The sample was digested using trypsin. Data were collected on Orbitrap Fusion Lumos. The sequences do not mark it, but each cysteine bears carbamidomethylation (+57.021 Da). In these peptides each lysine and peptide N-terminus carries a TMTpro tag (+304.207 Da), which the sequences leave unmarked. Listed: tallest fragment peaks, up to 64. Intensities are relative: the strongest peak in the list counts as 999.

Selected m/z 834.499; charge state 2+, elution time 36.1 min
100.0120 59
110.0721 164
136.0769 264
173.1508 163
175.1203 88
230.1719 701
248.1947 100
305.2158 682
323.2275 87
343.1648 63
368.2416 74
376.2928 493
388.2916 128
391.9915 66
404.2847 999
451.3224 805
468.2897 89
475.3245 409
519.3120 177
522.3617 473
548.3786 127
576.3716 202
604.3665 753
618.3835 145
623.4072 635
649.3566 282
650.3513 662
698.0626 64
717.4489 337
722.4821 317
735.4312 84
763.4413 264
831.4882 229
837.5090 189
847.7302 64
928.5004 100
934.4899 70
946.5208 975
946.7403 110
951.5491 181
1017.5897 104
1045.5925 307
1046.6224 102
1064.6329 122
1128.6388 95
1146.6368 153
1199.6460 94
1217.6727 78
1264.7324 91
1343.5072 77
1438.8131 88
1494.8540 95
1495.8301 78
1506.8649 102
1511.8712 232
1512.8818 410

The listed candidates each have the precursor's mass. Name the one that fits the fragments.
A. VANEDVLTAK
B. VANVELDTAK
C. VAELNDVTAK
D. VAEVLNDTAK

C.

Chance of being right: 0.99
What each peak is: 451.3224 y1; 522.3617 y2; 623.4072 y3; 722.4821 y4; 837.5090 y5; 951.5491 y6; 1064.6329 y7; 404.2847 b1; 475.3245 b2; 604.3665 b3; 717.4489 b4; 831.4882 b5; 946.5208 b6; 1045.5925 b7; 1146.6368 b8; 1217.6727 b9; 1046.6224 y7-H2O; 928.5004 b6-H2O; 1128.6388 b8-H2O; 376.2928 a1; 576.3716 a3; 1017.5897 a7; 343.1648 internal LND; 305.2158 intact tag